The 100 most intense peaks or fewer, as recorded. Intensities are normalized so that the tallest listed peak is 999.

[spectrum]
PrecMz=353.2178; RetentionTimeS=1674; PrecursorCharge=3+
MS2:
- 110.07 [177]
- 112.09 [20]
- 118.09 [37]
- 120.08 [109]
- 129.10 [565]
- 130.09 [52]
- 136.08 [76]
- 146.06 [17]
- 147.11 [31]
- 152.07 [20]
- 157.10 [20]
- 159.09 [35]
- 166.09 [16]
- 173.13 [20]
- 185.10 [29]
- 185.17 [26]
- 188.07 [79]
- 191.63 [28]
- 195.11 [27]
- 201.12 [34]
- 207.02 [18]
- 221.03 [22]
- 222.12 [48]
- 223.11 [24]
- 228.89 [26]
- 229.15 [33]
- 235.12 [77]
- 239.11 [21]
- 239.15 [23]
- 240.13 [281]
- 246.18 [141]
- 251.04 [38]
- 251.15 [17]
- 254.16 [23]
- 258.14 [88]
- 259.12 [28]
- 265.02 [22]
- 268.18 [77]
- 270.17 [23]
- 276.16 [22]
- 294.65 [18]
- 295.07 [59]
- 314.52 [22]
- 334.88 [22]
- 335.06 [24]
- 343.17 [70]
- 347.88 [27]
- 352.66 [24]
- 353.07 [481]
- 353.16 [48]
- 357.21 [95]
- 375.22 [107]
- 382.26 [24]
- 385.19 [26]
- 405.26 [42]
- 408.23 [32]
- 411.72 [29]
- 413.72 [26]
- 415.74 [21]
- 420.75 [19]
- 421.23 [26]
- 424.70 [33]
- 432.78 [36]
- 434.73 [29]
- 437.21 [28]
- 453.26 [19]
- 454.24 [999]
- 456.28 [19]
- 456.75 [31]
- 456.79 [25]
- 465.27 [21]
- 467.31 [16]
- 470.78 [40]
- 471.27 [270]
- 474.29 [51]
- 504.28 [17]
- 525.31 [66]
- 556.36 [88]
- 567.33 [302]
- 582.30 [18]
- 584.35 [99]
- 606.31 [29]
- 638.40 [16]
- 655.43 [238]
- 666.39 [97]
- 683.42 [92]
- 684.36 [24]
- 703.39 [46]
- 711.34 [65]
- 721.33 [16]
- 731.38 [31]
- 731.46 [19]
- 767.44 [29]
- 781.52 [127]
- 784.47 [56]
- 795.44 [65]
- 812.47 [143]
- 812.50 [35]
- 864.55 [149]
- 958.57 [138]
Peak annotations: y1 +V at 118.09, y2 +K at 246.18, y3 +E at 375.22, y4 +V at 474.29, y8 2+ at 465.27, b4 at 471.27, b5 +L at 584.35, b6 +V at 683.42, b7 +E at 812.47, b8 2+ +K at 470.78, y2-NH3 at 229.15, y3-H2O at 357.21, y4-H2O at 456.28, b2-NH3 at 268.18, b4-H2O at 453.26, b4-NH3 at 454.24, b5-NH3 at 567.33, b6-NH3 at 666.39, b7-NH3 at 795.44, a5 at 556.36, a6 at 655.43, a7 at 784.47, int. EK-H2O at 240.13, int. EK at 258.14, int. RAD at 343.17, R-NH3 immonium at 112.09
Candidate: KRADLVEKV, 99%
Formula: C46H84N14O14
Theoretical neutral mass: 1056.6291 Da
Mass error: +2.3 ppm
Organism: Homo sapiens
Precursor neutral mass: 1056.632 Da
Stretches of unproven order: R2-D4

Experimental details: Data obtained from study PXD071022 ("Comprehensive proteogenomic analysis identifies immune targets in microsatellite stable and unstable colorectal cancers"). The origin of the sample is Homo sapiens. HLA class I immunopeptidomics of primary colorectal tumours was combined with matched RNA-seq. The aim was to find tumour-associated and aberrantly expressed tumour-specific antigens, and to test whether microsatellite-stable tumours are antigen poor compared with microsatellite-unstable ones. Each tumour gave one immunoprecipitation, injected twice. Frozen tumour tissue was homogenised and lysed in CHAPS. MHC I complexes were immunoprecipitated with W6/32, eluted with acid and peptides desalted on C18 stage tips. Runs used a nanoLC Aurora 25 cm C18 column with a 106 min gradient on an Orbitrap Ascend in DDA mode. Recorded for this sample: material: primary tumor tissue (colon); clinical group: colorectal adenocarcinoma; extract: HLA class I peptides (W6/32 immunoprecipitation). Note that the peptides were measured with no protease digestion. Source instrument: Orbitrap Ascend.